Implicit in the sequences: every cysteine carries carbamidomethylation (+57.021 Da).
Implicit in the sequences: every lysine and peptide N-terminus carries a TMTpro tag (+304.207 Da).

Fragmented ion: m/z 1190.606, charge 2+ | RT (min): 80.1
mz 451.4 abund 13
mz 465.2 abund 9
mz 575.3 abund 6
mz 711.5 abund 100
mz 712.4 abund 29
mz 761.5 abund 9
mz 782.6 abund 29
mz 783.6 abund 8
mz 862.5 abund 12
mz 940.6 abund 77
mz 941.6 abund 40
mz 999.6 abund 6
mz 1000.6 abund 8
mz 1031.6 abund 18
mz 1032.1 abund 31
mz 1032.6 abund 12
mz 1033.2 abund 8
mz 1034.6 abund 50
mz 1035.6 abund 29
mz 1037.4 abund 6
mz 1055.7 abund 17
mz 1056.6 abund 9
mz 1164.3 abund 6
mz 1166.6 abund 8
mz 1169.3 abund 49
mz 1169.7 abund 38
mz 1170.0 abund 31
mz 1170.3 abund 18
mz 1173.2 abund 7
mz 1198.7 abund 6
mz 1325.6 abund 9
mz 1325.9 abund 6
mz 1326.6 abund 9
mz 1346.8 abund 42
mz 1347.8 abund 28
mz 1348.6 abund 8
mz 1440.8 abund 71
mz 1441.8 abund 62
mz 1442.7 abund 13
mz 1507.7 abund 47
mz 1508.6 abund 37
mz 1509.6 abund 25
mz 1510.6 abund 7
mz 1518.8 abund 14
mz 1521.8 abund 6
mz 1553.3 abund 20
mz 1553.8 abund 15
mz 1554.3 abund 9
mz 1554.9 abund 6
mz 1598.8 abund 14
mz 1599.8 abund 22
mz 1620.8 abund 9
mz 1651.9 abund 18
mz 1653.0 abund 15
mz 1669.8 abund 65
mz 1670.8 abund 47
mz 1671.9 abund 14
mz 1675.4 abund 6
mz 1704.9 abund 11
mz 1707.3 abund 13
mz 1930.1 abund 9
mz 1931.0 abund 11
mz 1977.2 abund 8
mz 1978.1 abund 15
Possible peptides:
#1 VGNWTGDYQDGTAPYK	0.99
Intensity explained: 60% | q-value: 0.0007 | Neutral mass: 2379.197 Da | Cleavage: one end was not made by the enzyme
Peak labels: 451.4 y1, 575.3 b3, 711.5 y3, 712.4 y3 isotope, 761.5 b4, 782.6 y4, 783.6 y4 isotope, 862.5 b5, 940.6 y6, 941.6 y6 isotope, 1034.6 b7, 1035.6 b7 isotope, 1055.7 y7, 1056.6 y7 isotope, 1166.6 y8-NH3, 1325.6 b9, 1346.8 y9, 1347.8 y9 isotope, 1440.8 b10, 1441.8 b10 isotope, 1518.8 y11, 1598.8 b12, 1651.9 b13-H2O, 1653.0 b13-H2O isotope, 1669.8 b13, 1670.8 b13 isotope, 1930.1 b15, 1931.0 b15 isotope

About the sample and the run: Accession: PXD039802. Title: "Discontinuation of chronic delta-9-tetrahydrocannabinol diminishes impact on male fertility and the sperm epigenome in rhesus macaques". Organism(s): Macaca mulatta. Recorded for this sample: run type: fraction series; material: seminal fluid; mixed conditions: pre-THC, moderate THC, heavy THC and post-discontinuation samples plus pooled reference. For digestion, trypsin was used. The measurements were made on Orbitrap Fusion. Expect fragment mass errors of up to 0.5 m/z.